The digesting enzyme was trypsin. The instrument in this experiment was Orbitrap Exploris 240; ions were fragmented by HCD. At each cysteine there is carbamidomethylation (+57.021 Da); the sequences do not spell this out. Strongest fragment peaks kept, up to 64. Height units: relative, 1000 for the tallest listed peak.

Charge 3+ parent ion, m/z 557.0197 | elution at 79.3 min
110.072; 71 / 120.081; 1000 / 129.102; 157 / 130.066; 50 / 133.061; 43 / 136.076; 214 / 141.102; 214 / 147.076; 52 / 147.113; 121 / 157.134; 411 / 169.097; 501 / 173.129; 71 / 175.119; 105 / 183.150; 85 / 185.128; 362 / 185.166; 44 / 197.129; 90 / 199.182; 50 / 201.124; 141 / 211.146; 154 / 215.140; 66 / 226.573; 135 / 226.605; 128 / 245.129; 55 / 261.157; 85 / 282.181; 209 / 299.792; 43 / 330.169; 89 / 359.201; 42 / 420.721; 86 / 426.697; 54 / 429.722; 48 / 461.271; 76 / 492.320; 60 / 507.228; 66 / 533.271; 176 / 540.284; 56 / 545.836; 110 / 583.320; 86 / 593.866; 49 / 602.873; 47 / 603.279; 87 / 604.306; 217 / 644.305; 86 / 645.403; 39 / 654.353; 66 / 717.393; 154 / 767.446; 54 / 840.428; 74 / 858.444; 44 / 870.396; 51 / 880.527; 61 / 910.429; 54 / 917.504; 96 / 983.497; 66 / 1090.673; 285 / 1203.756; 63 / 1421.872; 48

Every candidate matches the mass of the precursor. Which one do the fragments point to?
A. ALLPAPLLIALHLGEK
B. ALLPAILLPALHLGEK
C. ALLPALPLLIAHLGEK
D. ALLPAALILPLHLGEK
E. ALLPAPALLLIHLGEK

Answer: C
Series b and y, matched ions: 6 for A, 7 for B, 9 for C, 4 for D and 4 for E.

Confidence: 0.99
Peak identities:
157.134 a2
185.128 b2
1090.673 y10
282.181 int LPA
129.102 y1-H2O
147.113 y1
545.836 y10^2
583.320 y5
110.072 immonium H
654.353 y6
1203.756 y11
880.527 y8
492.320 int PALPL
767.446 y7
130.066 y2-NH3^2
593.866 y11-NH3^2